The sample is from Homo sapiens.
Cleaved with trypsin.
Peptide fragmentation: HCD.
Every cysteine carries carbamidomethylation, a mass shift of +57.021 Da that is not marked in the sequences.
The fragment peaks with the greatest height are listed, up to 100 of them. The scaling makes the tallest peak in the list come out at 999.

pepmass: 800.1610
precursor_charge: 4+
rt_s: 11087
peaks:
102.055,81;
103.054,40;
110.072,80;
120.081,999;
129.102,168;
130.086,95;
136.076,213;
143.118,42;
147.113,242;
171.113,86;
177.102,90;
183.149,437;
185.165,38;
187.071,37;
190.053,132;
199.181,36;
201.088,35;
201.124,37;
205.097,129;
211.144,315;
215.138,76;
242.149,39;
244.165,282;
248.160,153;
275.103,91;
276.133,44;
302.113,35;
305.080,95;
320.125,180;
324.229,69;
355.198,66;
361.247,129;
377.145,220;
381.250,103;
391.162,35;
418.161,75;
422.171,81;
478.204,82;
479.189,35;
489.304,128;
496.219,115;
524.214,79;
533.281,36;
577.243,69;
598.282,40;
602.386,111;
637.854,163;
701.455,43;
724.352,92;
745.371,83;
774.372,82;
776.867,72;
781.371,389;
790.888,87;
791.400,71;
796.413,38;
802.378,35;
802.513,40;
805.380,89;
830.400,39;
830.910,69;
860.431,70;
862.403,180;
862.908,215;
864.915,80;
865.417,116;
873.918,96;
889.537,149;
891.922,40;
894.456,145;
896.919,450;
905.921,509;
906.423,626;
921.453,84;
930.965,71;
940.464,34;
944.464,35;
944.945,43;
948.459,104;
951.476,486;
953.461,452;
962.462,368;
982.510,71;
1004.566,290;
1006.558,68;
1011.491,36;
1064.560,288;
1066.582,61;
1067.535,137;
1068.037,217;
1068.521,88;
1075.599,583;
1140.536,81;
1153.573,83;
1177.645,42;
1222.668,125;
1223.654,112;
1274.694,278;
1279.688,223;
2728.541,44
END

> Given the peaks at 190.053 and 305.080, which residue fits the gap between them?
They sit 115.027 apart, and that matches aspartate (D) (residue mass 115.027).

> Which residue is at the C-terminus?
K, lysine.

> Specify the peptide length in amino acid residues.
It contains 30 residues.

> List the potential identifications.
[Acetyl]-M[Oxidation]DLSAASHRIPLSDGNSIPIIGLGTYSEPK (99%)

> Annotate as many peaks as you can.
102.055 = immonium E; 110.072 = immonium H; 129.102 = y1-18; 130.086 = y1-17; 136.076 = immonium Y; 147.113 = y1; 190.053 = b1; 244.165 = y2; 305.080 = b2; 324.229 = int. IPL; 355.198 = y3-18; 381.250 = int. PIIG; 418.161 = b3; 637.854 = y12^2; 724.352 = y6; 776.867 = b14^2; 781.371 = y7; 805.380 = b15^2; 862.403 = b16^2; 862.908 = b16^2 isotope; 894.456 = y8; 896.919 = b17-18^2; 905.921 = b17^2; 906.423 = b17^2 isotope; 951.476 = y9; 953.461 = b18-18^2; 962.462 = b18^2; 1064.560 = y10; 1067.535 = b20^2; 1068.037 = b20^2 isotope; 1140.536 = b10; 1177.645 = y11; 1223.654 = y23-18^2; 1274.694 = y12